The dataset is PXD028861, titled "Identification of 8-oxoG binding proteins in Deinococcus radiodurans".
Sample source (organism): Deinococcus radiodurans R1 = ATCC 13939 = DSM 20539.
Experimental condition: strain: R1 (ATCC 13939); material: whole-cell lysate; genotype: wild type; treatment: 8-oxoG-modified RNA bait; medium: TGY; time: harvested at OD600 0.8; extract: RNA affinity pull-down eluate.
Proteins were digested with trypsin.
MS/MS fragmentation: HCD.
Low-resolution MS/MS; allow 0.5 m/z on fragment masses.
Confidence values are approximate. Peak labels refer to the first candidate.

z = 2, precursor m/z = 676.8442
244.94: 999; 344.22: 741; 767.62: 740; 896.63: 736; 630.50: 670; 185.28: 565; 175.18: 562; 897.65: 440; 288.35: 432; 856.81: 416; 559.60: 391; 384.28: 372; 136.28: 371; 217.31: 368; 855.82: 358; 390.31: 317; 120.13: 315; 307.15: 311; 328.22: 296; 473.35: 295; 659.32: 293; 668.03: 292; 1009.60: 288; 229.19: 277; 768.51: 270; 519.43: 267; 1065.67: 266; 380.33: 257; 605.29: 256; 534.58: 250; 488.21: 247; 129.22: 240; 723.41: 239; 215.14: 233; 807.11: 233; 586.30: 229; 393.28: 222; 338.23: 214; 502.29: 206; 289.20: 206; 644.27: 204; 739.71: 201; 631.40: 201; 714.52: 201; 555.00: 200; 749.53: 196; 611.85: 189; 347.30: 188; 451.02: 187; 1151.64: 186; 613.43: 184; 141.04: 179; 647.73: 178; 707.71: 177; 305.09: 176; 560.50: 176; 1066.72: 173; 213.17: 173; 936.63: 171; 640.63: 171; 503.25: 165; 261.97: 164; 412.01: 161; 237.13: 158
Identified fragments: 175.18 is y1, 288.35 is y2, 488.21 is y4, 559.60 is y5, 630.50 is y6, 767.62 is y7, 384.28 is y7 2+, 896.63 is y8, 1009.60 is y9, 555.00 is y10 2+, 344.22 is b3, 586.30 is b5, 723.41 is b6, 936.63 is b9, 1065.67 is b10, 613.43 is y6-NH3, 749.53 is y7-H2O, 217.31 is a2, 668.03 is prec-H2O 2+, 560.50 is y5 iso1, 631.40 is y6 iso1, 768.51 is y7 iso1, 897.65 is y8 iso1, 1066.72 is b10 iso1
Plausible peptides: {"DEVLEHAAAEIR": "99%"}
Mods: none
Molecular formula: C57H93N17O21
Calculated monoisotopic mass: 1351.6732 Da
Bonds covered: 10 of 11
Protein match: RNA helicase (DR_0335, Q9RXH8)
Species: Deinococcus radiodurans
Precursor neutral mass: 1351.674 Da
Residues the ladder does not order: D1-E2